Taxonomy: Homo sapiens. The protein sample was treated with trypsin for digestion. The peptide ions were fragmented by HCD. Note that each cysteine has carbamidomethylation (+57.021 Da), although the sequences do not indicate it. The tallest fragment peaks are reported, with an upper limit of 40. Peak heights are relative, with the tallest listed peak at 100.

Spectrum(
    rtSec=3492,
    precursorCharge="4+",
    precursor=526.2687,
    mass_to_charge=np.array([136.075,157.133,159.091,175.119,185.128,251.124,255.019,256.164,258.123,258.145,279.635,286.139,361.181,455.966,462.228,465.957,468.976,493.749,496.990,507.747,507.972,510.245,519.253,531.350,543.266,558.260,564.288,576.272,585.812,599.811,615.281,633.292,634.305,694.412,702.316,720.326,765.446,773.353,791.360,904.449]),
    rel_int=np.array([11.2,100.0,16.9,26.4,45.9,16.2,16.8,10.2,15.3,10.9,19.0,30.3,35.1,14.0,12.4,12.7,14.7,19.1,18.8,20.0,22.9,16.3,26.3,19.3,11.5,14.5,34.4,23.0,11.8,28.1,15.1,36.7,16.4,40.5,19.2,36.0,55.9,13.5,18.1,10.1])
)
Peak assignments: a2 (157.133), Imm-W (159.091), y1 (175.119), b2 (185.128), y5-H2O²⁺ (251.124), b3 (256.164), AW internal (258.123), y6-H2O²⁺ (279.635), y3 (361.181), y4 (462.228), y5 (519.253), b10²⁺ (543.266), y6-H2O (558.260), y6 (576.272), b11²⁺ (599.811), y7-H2O (615.281), y7 (633.292), y8-H2O (702.316), y8 (720.326), y9-H2O (773.353), y9 (791.360), y10 (904.449)
First choice: AIAWSPHQHGLLASGGGTADR
Conf.: 0.99
Not ruled out: -
Modifications: none | Elemental formula: C91H140N30O28 | Monoisotopic mass: 2101.0453 Da | Precursor mass error: +0.2 ppm | Bond coverage: 12 of 20 | Taxon: Homo sapiens | Residues the ladder does not order: A1-I2, W4-G10, A19-D20